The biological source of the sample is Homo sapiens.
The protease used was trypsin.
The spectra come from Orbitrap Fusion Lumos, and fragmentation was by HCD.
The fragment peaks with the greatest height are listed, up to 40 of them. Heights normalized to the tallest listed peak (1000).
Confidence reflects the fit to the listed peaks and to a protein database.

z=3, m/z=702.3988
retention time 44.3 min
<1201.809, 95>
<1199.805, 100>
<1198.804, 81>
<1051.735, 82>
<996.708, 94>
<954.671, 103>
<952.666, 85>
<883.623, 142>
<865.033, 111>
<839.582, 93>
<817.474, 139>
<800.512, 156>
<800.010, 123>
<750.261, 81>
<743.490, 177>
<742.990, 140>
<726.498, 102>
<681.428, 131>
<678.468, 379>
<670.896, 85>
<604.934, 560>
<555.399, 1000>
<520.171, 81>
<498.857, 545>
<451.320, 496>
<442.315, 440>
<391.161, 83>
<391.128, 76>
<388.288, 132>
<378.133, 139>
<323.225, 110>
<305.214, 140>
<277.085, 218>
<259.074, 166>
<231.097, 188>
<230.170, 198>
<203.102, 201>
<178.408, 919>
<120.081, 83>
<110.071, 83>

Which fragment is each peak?
| m/z | ion |
|---|---|
| 120.081 | immonium F |
| 203.102 | a2 |
| 231.097 | b2 |
| 259.074 | int(EM(ox)-H2O) |
| 277.085 | int(EM(ox)) |
| 305.214 | tag ion |
| 378.133 | b3 |
| 391.128 | int(M(ox)EN) |
| 391.161 | int(NEF) |
| 442.315 | y2^2 |
| 451.320 | y1 |
| 498.857 | y3^2 |
| 520.171 | int(EM(ox)EN) |
| 555.399 | y4^2 |
| 604.934 | y5^2 |
| 678.468 | y6^2 |
| 742.990 | y7^2 |
| 743.490 | y7^2 M+1 |
| 750.261 | b6 |
| 800.010 | y8^2 |
| 800.512 | y8^2 M+1 |
| 883.623 | y2 |
| 996.708 | y3 |

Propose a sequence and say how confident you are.
TEM(ox)ENEFVLIK(tmtpro)K(tmtpro) (prob. 99%)

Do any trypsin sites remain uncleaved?
Total missed: 1 (after K11).